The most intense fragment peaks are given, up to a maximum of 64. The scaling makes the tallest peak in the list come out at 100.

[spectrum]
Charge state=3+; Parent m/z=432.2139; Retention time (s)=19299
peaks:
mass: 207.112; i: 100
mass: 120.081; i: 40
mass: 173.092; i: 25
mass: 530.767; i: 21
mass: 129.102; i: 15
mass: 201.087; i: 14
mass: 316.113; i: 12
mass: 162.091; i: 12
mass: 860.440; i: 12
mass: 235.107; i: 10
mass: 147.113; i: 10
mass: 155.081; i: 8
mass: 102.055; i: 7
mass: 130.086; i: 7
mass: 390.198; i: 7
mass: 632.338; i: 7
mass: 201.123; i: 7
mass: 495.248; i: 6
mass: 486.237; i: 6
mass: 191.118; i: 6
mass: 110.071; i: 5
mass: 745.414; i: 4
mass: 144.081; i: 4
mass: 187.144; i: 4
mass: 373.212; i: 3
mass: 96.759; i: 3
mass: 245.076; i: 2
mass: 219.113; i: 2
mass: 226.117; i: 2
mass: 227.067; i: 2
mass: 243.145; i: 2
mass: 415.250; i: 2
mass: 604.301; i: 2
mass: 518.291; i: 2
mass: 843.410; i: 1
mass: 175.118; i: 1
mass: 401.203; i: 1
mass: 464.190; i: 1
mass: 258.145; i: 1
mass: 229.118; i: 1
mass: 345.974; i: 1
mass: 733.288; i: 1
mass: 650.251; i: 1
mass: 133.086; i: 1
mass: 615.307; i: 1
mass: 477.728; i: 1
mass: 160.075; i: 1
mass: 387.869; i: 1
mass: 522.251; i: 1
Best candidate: SFAEDINKNEK [99%]
Modified residues: none
Elemental formula: C55H87N15O21
Precursor mass error: -0.2 ppm
Explained intensity: 87%
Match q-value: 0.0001
Peak identities: 207.112 = a2, 120.081 = Imm-F, 173.092 = AE-28 internal, 530.767 = y9(2+), 129.102 = y1-18, 201.087 = AE internal, 316.113 = AED internal, 860.440 = y7, 235.107 = b2, 147.113 = y1, 102.055 = Imm-E, 130.086 = y1-17, 390.198 = y3, 632.338 = y5, 201.123 = DI-28 internal, 495.248 = y8(2+), 486.237 = y8-18(2+), 191.118 = FA-28 internal, 745.414 = y6, 373.212 = y6(2+), 245.076 = ED internal, 219.113 = FA internal, 227.067 = ED-18 internal, 243.145 = NK internal, 604.301 = y10(2+), 518.291 = y4, 843.410 = y7-17, 258.145 = y2-18, 229.118 = DI internal, 615.307 = y5-17, 522.251 = y9-17(2+)

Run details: The sample originates from Trichoplax sp. H2. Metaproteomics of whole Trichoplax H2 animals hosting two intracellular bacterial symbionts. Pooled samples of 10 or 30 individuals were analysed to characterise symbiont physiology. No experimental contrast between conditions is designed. Conditions of this sample: material: whole animals. Protease: trypsin. Instrument: Q Exactive, HCD.